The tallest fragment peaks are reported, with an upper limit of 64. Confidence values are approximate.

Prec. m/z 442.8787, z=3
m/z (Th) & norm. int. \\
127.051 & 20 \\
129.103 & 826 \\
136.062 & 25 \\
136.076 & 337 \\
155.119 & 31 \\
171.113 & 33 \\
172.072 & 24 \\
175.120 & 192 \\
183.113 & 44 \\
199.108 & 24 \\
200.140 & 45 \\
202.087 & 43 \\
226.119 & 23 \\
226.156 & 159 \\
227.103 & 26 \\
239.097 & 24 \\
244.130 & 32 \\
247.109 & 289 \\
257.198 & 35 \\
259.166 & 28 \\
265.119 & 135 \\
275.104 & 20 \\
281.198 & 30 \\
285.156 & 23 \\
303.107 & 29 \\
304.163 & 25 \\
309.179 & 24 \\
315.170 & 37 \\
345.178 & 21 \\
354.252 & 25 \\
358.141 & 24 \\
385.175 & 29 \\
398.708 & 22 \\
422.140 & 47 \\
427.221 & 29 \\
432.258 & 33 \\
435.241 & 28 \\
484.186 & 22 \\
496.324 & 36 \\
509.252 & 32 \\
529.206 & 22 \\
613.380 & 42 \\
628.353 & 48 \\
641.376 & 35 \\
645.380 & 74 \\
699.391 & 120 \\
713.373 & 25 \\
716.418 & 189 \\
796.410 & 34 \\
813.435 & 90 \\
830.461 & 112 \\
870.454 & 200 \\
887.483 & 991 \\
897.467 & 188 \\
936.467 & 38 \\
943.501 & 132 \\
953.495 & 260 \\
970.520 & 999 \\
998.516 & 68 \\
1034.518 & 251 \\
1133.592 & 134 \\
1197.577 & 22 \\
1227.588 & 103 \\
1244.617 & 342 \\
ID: EYM[Oxidation]GNAGRKER (near certain, 99%)
Modifications: oxidation on M3; Chemical formula: C53H87N19O19S; Calculated mass: 1325.6146 Da; Share of listed intensity explained: 55%; Backbone bonds with an ion: 9 of 10; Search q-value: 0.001; Protein's organism: Homo sapiens; Stretches of unproven order: G7-R8
Marked peaks:
136.076,Imm-Y
175.120,y1+
265.119,a2+
275.104,b2-H2O+
304.163,y2+
422.140,b3-H2O+
432.258,y3+
435.241,y8-H2O++
509.252,y9-NH3++
628.353,y5-NH3+
645.380,y5+
699.391,y6-NH3+
716.418,y6+
813.435,y7-NH3+
830.461,y7+
870.454,y8-NH3+
887.483,y8+
970.520,y9-CH4SO+
1034.518,y9+
1133.592,y10-CH4SO+
1197.577,y10+

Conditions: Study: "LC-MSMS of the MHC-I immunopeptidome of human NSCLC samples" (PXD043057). This one is from Homo sapiens. The sample: material: lung tumor tissue; clinical group: non-small cell lung carcinoma; extract: MHC class I immunoprecipitation (W6/32), eluted peptides. Protease: none. Run on orbitrap.